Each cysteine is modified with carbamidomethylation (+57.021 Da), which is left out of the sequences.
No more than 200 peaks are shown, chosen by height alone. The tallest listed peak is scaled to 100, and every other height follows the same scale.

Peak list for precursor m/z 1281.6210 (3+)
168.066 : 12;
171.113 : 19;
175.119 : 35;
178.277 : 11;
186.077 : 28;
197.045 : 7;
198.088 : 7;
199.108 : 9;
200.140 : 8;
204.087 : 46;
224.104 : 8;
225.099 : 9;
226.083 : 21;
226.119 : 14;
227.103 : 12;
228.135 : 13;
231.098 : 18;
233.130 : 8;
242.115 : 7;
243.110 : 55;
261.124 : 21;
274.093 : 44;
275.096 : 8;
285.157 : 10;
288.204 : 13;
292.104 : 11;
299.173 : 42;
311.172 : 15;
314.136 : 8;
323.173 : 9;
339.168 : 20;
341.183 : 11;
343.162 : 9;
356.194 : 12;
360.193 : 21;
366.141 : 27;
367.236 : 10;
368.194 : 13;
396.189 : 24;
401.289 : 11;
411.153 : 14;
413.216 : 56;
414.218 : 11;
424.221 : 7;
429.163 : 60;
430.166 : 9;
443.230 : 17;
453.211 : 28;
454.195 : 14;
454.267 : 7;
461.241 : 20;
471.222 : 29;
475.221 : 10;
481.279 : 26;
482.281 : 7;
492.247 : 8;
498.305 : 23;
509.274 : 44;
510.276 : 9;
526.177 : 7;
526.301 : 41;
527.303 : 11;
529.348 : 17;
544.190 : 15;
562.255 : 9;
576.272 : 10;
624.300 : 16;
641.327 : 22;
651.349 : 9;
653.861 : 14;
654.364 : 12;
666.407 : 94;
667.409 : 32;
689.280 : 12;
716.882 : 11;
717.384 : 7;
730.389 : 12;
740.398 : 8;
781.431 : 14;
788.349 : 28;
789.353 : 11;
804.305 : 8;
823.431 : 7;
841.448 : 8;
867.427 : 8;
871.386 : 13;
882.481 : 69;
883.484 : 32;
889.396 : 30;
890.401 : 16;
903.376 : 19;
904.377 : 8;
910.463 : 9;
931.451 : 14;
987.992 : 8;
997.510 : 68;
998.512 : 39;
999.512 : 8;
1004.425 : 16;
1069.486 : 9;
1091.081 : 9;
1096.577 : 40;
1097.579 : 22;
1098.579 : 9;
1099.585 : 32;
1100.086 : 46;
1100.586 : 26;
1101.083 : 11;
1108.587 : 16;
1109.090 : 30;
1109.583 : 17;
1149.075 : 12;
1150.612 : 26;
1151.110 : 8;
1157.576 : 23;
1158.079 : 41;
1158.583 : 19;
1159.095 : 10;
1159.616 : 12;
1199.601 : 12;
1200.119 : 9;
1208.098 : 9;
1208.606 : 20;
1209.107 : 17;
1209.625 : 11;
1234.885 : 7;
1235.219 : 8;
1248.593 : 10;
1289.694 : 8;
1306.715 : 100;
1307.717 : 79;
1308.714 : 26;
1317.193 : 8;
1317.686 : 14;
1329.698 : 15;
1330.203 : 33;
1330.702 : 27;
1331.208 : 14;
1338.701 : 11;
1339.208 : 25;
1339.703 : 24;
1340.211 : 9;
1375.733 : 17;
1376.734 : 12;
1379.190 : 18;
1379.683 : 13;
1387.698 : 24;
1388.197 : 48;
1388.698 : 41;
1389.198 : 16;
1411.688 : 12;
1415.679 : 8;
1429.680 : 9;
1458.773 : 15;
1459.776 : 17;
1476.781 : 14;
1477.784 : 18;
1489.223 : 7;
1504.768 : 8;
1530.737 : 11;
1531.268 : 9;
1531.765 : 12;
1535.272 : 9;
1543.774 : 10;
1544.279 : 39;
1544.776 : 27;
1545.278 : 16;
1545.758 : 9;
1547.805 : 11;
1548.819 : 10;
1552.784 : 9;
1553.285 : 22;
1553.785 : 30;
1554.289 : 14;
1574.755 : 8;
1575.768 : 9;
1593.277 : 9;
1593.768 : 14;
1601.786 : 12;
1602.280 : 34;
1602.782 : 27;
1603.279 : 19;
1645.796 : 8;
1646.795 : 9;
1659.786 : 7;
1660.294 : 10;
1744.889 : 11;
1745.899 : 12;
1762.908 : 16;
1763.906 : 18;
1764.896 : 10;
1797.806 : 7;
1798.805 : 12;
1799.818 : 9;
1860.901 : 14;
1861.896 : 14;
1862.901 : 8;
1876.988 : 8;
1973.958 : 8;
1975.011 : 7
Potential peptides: {"GIQNIDPESDPYVTPGSVLGGTATS[Phospho]PIVDTDHQLLR": "95%"}
Matched intensity: 62%; Order not shown by the fragments: G1-I2, P7-E8, S9-D10, P11-V13, P15-L19, G20-T22, T24-S25, P26-I27
Peak labels: 175.119 [y1] | 288.204 [y2] | 401.289 [y3] | 529.348 [y4] | 666.407 [y5] | 781.431 [y6] | 882.481 [y7] | 997.510 [y8] | 1096.577 [y9] | 1306.715 [y11] | 653.861 [y11^2] | 1574.755 [y13] | 1645.796 [y14] | 1860.901 [y17] | 1157.576 [y22^2] | 1208.098 [y23^2] | 1387.698 [y26^2] | 1601.786 [y30^2] | 171.113 [b2] | 299.173 [b3] | 413.216 [b4] | 526.301 [b5] | 641.327 [b6] | 867.427 [b8] | 1069.486 [b10] | 1289.694 [y11-NH3] | 1375.733 [y12-H3PO4] | 1476.781 [y13-H3PO4] | 1762.908 [y17-H3PO4] | 1108.587 [y22-H3PO4^2] | 1149.075 [y22-NH3^2] | 1199.601 [y23-NH3^2] | 1338.701 [y26-H3PO4^2] | 1379.190 [y26-NH3^2] | 1552.784 [y30-H3PO4^2] | 396.189 [b4-NH3] | 509.274 [b5-NH3] | 624.300 [b6-NH3] | 498.305 [a5] | 199.108 [internal TP] | 200.140 [internal NI-CO] | 224.104 [internal PGS-H2O] | 227.103 [internal PE] | 228.135 [internal NI] | 233.130 [internal PY-CO] | 242.115 [internal PGS] | 243.110 [internal QN] | 261.124 [internal PY] | 314.136 [internal PES] | 341.183 [internal PGSV] | 343.162 [internal NID] | 356.194 [internal IQN] | 360.193 [internal PYV] | 429.163 [internal DPES] | 454.267 [internal PGSVL] | 461.241 [internal PYVT] | 471.222 [internal QNID] | 475.221 [internal DPYV] | 689.280 [internal PESDPY] | 414.218 [b4+i] | 430.166 [internal DPES+i] | 510.276 [b5-NH3+i] | 527.303 [b5+i] | 654.364 [y11^2+i] | 667.409 [y5+i] | 883.484 [y7+i] | 998.512 [y8+i] | 999.512 [y8+2i] | 1097.579 [y9+i] | 1098.579 [y9+2i] | 1109.090 [y22-H3PO4^2+i] | 1109.583 [y22-H3PO4^2+2i] | 1158.079 [y22^2+i] | 1158.583 [y22^2+2i] | 1159.095 [y22^2+3i] | 1200.119 [y23-NH3^2+i] | 1208.606 [y23^2+i] | 1209.107 [y23^2+2i] | 1209.625 [y23^2+3i] | 1307.717 [y11+i] | 1308.714 [y11+2i] | 1339.208 [y26-H3PO4^2+i] | 1339.703 [y26-H3PO4^2+2i] | 1340.211 [y26-H3PO4^2+3i] | 1376.734 [y12-H3PO4+i] | 1379.683 [y26-NH3^2+i] | 1388.197 [y26^2+i] | 1388.698 [y26^2+2i] | 1389.198 [y26^2+3i] | 1477.784 [y13-H3PO4+i] | 1553.285 [y30-H3PO4^2+i] | 1553.785 [y30-H3PO4^2+2i] | 1554.289 [y30-H3PO4^2+3i] | 1575.768 [y13+i] | 1602.280 [y30^2+i] | 1602.782 [y30^2+2i] | 1603.279 [y30^2+3i] | 1646.795 [y14+i] | 1763.906 [y17-H3PO4+i] | 1764.896 [y17-H3PO4+2i] | 1861.896 [y17+i] | 1862.901 [y17+2i]

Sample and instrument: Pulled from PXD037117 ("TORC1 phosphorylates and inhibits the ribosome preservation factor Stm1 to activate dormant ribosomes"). Organisms in this study: Saccharomyces cerevisiae and Homo sapiens. Experimental condition: extract: phosphopeptides (Fe(III)-IMAC enrichment). Data acquired on Orbitrap Fusion Lumos.